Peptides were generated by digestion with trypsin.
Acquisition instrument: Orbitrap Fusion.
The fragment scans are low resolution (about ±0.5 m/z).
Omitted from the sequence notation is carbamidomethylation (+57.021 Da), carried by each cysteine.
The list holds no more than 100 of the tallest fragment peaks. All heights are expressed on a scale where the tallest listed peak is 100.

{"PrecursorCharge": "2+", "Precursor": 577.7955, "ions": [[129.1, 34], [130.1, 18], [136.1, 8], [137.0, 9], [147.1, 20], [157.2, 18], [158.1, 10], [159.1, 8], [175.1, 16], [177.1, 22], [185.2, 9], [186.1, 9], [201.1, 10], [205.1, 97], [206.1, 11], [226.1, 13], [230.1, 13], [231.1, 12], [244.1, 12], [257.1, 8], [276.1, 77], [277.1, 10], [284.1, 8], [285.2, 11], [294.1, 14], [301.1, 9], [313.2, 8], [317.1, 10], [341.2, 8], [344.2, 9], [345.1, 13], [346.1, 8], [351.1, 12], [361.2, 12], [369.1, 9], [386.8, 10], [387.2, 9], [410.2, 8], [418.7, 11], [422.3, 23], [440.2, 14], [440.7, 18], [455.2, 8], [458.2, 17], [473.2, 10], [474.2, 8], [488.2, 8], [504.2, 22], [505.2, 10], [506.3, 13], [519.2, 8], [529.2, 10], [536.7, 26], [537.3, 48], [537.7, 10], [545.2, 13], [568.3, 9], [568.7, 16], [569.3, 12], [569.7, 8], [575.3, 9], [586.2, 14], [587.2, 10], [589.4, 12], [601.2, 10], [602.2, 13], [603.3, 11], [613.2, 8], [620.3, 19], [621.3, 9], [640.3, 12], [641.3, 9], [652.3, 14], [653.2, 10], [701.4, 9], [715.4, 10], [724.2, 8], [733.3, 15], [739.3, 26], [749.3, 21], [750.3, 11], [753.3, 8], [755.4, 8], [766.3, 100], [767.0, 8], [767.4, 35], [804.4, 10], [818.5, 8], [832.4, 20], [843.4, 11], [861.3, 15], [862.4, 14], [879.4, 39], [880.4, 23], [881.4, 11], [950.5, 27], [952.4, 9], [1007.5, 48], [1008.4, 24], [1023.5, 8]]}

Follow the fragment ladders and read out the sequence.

A precursor at m/z 577.7955 with charge 2+ means a neutral mass of 1153.576 Da.

Start at 19.018 (water plus a proton) and follow the y series from the C-terminus:
y1 147.1: +128.1 = K/Q
y2 294.1: +147.0 = F
y3 422.3: +128.2 = K/Q
y4 537.3: +115.0 = D
y5 652.3: +115.0 = D
y6 766.3: +114.0 = N
y7 879.4: +113.1 = L/I
y8 950.5: +71.1 = A
y9 1007.5: +57.0 = G
Going from the last y ion to the whole peptide (MH+): 147.1 = F

b series, read from the N-terminus, starting from a proton (1.007):
b2 205.1: +204.1 = maybe F + G, or G + M(+15.99); order not shown
b3 276.1: +71.0 = A
b? 733.3: +457.2 = residues left unassigned
b? 861.3: +128.0 = K/Q
Final b -> MH+ less water: 275.3 = maybe C(+57.02) + D, or F + K/Q, or K/Q + M(+15.99); order not shown

Match = FGALNDDKFK, mass (calc.) = 1153.577 Da. The masses do not tell L from I or K from Q, so that choice is not read from the ladders.

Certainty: 0.99
Peak labels: 129.1 [y1-H2O]; 147.1 [y1]; 177.1 [a2]; 205.1 [b2]; 276.1 [b3]; 294.1 [y2]; 422.3 [y3]; 440.2 [y7++]; 537.3 [y4]; 568.7 [prec-H2O++]; 601.2 [b6-NH3]; 652.3 [y5]; 733.3 [b7]; 749.3 [y6-NH3]; 750.3 [y6-NH3 M+1]; 766.3 [y6]; 843.4 [b8-H2O]; 861.3 [b8]; 879.4 [y7]; 880.4 [y7 M+1]; 950.5 [y8]; 1007.5 [y9]